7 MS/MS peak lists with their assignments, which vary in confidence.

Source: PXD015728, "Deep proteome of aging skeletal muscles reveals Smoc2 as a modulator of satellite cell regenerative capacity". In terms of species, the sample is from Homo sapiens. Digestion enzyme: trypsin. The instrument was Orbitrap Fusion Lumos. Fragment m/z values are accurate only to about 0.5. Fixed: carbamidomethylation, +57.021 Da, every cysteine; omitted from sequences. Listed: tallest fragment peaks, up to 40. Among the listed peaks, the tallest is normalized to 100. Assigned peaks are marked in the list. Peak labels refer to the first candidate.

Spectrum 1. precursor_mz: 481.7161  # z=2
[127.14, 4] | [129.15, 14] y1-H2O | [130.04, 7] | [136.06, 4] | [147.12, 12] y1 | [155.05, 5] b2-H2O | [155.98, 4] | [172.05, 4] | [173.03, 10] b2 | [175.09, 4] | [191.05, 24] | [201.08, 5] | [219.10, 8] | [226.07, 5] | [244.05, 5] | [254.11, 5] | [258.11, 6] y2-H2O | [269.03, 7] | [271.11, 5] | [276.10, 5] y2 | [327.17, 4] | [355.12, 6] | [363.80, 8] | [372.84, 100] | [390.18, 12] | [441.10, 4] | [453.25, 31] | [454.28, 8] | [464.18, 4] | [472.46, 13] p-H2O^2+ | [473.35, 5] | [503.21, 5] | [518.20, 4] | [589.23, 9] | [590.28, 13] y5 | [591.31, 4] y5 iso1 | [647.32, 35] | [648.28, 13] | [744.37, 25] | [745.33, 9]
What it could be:
1) DGTVCGPEK (very high, 99%)
Chemical formula: C38H63N11O16S
Bonds covered: 4 of 8
Taxon: Homo sapiens
Stretches of unproven order: D1-G2, T3-V4, C5-P7

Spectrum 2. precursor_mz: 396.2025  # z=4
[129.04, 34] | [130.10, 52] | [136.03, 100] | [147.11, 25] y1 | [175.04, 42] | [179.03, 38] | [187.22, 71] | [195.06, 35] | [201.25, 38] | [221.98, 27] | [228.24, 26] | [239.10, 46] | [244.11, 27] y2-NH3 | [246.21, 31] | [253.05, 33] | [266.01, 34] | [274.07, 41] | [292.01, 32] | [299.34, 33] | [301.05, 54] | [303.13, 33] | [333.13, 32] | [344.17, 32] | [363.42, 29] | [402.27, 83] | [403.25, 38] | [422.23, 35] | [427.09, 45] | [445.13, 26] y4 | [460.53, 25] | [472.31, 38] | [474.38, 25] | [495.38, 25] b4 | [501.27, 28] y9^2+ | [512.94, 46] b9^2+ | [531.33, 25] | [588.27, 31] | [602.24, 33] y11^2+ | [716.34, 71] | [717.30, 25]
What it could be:
1) ELHDSEGQQLALNK (very high, 99%)
Chemical formula: C66H108N20O25
Bonds covered: 6 of 13
Taxon: Homo sapiens
Stretches of unproven order: E1-H3, E6-Q9, A11-N13

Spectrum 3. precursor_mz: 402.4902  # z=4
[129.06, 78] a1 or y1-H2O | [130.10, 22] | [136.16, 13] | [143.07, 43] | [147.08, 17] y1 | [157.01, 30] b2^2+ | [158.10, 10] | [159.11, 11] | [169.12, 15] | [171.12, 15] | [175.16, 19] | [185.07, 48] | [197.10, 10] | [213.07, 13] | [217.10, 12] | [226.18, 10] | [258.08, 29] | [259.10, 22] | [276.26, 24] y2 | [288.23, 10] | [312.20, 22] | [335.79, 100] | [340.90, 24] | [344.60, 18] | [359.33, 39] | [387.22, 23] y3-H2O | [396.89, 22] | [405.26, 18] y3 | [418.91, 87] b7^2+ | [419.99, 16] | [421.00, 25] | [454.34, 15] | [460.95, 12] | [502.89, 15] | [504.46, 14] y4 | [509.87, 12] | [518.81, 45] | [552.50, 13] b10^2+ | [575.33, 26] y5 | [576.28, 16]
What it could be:
1) RRVPQAKPVAVEEK (very high, 99%)
Chemical formula: C70H123N23O20
Bonds covered: 7 of 13
Taxon: Homo sapiens
Stretches of unproven order: V3-K7, P8-V9

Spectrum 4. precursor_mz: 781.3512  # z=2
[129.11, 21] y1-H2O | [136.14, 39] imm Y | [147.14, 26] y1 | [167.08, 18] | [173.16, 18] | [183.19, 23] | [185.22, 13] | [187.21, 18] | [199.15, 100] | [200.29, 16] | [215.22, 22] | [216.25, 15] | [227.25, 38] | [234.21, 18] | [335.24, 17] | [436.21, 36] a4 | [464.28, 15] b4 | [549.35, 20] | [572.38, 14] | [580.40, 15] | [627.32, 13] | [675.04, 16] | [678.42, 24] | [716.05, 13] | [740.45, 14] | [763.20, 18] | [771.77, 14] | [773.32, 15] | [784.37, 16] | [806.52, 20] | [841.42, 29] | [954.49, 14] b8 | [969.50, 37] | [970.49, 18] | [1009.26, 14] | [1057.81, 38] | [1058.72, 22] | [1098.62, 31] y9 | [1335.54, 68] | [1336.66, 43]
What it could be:
1) KGDYQKAYEDGCK (high, 90%)
Chemical formula: C66H100N18O24S
Bonds covered: 3 of 12
Taxon: Homo sapiens
Stretches of unproven order: K1-Y4, Q5-Y8, E9-C12

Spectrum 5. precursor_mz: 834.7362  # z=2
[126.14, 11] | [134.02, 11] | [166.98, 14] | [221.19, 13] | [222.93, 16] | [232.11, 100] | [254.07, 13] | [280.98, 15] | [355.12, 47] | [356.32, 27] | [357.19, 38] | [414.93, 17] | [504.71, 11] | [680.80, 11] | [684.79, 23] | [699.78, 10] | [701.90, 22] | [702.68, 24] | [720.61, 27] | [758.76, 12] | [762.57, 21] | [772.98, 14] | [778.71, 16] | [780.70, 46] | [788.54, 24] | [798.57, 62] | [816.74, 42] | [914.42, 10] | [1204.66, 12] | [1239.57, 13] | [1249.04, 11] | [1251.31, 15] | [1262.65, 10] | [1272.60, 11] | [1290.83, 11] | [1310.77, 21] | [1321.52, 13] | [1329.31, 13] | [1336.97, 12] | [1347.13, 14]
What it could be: unknown

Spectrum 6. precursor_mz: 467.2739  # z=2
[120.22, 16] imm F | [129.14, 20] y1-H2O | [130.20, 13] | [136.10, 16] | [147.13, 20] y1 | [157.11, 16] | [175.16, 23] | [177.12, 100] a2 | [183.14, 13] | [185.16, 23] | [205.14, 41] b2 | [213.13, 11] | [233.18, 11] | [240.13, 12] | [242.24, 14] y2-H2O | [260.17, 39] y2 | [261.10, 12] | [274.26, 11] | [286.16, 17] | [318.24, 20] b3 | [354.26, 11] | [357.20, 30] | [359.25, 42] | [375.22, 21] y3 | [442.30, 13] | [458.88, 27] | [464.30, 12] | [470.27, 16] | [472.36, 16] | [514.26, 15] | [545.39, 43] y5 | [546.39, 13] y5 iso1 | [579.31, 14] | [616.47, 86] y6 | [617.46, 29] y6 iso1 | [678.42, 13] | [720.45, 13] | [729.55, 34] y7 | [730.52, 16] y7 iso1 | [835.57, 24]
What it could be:
1) GFIAGIDLK (high, 90%)
Chemical formula: C44H72N10O12
Bonds covered: 6 of 8
Taxon: Homo sapiens
Stretches of unproven order: G1-F2, G5-I6

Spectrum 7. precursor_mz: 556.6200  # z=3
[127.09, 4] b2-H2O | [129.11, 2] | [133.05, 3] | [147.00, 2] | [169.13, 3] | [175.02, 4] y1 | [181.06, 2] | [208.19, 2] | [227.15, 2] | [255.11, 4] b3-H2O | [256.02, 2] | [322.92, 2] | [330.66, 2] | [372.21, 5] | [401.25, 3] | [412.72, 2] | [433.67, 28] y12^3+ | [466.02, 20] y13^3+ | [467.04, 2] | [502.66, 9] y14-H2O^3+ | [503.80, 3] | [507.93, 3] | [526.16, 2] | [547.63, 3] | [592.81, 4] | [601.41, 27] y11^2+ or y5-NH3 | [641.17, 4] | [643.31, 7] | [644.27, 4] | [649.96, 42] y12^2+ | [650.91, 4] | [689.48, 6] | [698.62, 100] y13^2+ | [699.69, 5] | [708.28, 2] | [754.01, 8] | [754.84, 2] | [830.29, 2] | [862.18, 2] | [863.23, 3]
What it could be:
1) GSQPPPAAESQSSLRR (high, 90%)
Chemical formula: C68H114N24O25
Bonds covered: 3 of 15
Taxon: Homo sapiens
Stretches of unproven order: G1-Q3, P5-R15